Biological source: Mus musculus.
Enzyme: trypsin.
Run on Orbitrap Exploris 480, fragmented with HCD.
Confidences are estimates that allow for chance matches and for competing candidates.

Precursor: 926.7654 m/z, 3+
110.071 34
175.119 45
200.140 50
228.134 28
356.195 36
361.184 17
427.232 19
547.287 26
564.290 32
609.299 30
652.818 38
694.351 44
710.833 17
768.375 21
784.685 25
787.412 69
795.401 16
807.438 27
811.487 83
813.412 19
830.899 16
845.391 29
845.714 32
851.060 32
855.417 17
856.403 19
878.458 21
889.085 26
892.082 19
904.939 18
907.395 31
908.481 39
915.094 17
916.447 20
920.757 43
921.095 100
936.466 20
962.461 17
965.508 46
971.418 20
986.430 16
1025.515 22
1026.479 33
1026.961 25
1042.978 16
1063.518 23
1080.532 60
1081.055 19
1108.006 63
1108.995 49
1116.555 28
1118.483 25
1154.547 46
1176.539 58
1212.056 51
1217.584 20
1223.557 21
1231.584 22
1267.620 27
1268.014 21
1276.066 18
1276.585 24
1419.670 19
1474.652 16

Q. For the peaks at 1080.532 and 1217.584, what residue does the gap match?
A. The observed gap, 137.052, agrees with the residue mass of histidine (H), 137.059.

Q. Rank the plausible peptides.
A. NLQAHYEDFLQDSHDSALFSVADR - 99%

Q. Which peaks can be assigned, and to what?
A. 175.119 = y1 | 361.184 = y3 | 547.287 = y5 | 694.351 = y6 | 807.438 = y7 | 878.458 = y8 | 965.508 = y9 | 1080.532 = y10 | 1217.584 = y11 | 609.299 = y11(2+) | 652.818 = y12(2+) | 1419.670 = y13 | 830.899 = y15(2+) | 1026.479 = y18(2+) | 1108.006 = y19(2+) | 1176.539 = y20(2+) | 1212.056 = y21(2+) | 1276.066 = y22(2+) | 851.060 = y22(3+) | 228.134 = b2 | 356.195 = b3 | 427.232 = b4 | 564.290 = b5 | 856.403 = b7 | 971.418 = b8 | 1118.483 = b9 | 1231.584 = b10 | 1474.652 = b12 | 907.395 = b15(2+) | 986.430 = b17(2+) | 1042.978 = b18(2+) | 1063.518 = y10-17 | 200.140 = a2 | 920.757 = parent-18(3+) | 921.095 = parent-17(3+) | 110.071 = imm. H